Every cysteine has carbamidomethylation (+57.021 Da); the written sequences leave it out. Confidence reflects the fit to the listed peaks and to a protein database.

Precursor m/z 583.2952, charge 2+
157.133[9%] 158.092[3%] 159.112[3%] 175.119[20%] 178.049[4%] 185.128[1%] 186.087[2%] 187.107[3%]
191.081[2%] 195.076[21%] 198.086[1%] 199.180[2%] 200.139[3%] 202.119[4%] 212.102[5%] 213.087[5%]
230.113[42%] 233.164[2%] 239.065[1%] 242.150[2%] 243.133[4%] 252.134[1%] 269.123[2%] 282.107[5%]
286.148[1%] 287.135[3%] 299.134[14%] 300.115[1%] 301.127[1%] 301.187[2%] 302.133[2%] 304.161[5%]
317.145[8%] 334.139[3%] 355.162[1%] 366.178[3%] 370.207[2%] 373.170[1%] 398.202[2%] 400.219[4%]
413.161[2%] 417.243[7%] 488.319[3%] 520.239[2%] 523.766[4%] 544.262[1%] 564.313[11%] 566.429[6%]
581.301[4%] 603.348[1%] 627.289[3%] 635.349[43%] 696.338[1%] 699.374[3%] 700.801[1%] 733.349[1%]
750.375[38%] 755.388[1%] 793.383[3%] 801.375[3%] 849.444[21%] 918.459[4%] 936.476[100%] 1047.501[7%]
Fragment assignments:
m/z 175.119: y1 +R
m/z 304.161: y2 +E
m/z 417.243: y3 +L
m/z 564.313: y4 +F
m/z 635.349: y5 +A
m/z 750.375: y6 +D
m/z 849.444: y7 +V
m/z 936.476: y8 +S
m/z 230.113: b2 +TQ
m/z 317.145: b3 +S
m/z 158.092: y1-NH3
m/z 286.148: y2-H2O
m/z 287.135: y2-NH3
m/z 400.219: y3-NH3
m/z 733.349: y6-NH3
m/z 918.459: y8-H2O
m/z 1047.501: y9-NH3
m/z 523.766: y9-H2O(2+)
m/z 212.102: b2-H2O
m/z 213.087: b2-NH3
m/z 299.134: b3-H2O
m/z 300.115: b3-NH3
m/z 398.202: b4-H2O
m/z 202.119: a2
m/z 159.112: SV-CO internal
m/z 187.107: SV internal
m/z 243.133: LE internal
m/z 302.133: SVD internal
m/z 334.139: DAF internal
m/z 373.170: SVDA internal
Putative IDs: {"TQSVDAFLER": "very high, 99%"}
PTMs: none | Chemical formula: C50H80N14O18 | Theoretical neutral mass: 1164.5775 Da | Precursor mass error: -1.4 ppm | Explained intensity: 78% | Backbone bonds with an ion: 8 of 9 | From protein: Glutamate dehydrogenase (gdhA, Q9HVJ7) | Protein positions: 2-11 | Organism: Pseudomonas aeruginosa | Observed mass: 1164.576 Da | Stretches of unproven order: T1-Q2

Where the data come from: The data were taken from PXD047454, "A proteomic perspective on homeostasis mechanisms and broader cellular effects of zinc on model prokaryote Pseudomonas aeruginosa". The sample was taken from Pseudomonas aeruginosa PAO1. Conditions of this sample: material: cells; medium: M9 minimal medium; time: 16 h (mid-log phase). Digestion enzyme: trypsin. For these measurements the instrument was Q Exactive.